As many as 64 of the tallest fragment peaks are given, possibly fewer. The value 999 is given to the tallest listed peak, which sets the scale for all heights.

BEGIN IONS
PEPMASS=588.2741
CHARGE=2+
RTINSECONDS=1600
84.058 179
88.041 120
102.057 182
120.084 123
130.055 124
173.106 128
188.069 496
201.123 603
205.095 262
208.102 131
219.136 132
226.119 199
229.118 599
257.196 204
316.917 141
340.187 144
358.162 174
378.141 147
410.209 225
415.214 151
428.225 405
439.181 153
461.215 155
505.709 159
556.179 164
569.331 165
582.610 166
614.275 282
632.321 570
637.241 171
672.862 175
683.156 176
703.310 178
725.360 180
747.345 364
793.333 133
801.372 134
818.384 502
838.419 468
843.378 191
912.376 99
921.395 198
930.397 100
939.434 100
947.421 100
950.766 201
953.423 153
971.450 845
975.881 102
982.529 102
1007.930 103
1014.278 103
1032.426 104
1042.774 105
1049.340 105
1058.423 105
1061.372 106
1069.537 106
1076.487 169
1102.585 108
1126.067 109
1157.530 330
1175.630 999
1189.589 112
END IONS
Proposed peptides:
#1 VEEADGNKQW, 99%
Chemical formula: C50H74N14O19 | Explained intensity: 36% | Bonds covered: 6 of 9 | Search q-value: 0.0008 | Protein match: Oxygen-dependent coproporphyrinogen-III oxidase, mitochondrial (CPOX, P36551) | Protein positions: 266-275 | Protein's organism: Homo sapiens | Order not fixed by the main ion series: V1-E2, G6-K8
Explained peaks:
D immonium	88.041
a2	201.123
y1	205.095
b2	229.118
b3	358.162
internal GNKQ	428.225
y5	632.321
y6	747.345
y7	818.384
b8	843.378
y8-NH3	930.397
y8	947.421
b9-H2O	953.423
b9	971.450

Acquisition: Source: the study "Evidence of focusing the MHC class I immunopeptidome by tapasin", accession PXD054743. The sample was taken from Homo sapiens. Sample details: strain: LCL 721.220; material: B-lymphoblast cell line; genotype: HLA-B*44:02 with tapasin; extract: MHC class I immunoaffinity purified peptides, acid eluted; fraction: 7. Enzyme: none (no digestion step). Acquisition instrument: TripleTOF 5600.